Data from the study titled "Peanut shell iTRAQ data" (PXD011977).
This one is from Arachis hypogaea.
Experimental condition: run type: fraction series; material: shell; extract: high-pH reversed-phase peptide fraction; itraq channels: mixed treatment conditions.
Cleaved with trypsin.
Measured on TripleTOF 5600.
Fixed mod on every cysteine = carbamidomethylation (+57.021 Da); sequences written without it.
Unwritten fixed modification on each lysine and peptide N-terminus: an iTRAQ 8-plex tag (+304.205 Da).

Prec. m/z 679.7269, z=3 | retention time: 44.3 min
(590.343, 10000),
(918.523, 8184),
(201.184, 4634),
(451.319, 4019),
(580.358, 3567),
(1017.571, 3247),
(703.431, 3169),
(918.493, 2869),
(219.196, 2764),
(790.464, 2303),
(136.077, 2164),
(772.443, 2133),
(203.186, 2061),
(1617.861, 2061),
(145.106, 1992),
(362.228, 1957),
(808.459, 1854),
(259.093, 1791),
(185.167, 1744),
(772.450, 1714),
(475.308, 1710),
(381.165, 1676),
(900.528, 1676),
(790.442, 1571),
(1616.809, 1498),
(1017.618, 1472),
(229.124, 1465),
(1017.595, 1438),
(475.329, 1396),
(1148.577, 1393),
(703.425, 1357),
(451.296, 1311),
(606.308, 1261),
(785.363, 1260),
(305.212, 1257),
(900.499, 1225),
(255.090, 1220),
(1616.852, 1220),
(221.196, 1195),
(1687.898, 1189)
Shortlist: {"GLDLSQVLVEVEK": "99%"}
Molecular formula: C77[13C]14H157N21[15N]2O28 | Theoretical neutral mass: 2036.1979 Da | Intensity explained: 44% | Observed mass: 2036.159 Da | Order not shown by the fragments: L2-D3, L8-V9, E10-V11
Peak identities: 305.212 (whole tag), 362.228 (b1), 451.319 (y1), 580.358 (y2), 590.343 (b3), 703.431 (b4), 772.450 (b5-H2O), 790.464 (b5), 808.459 (y4), 900.499 (b6-H2O), 918.523 (b6), 1017.595 (b7)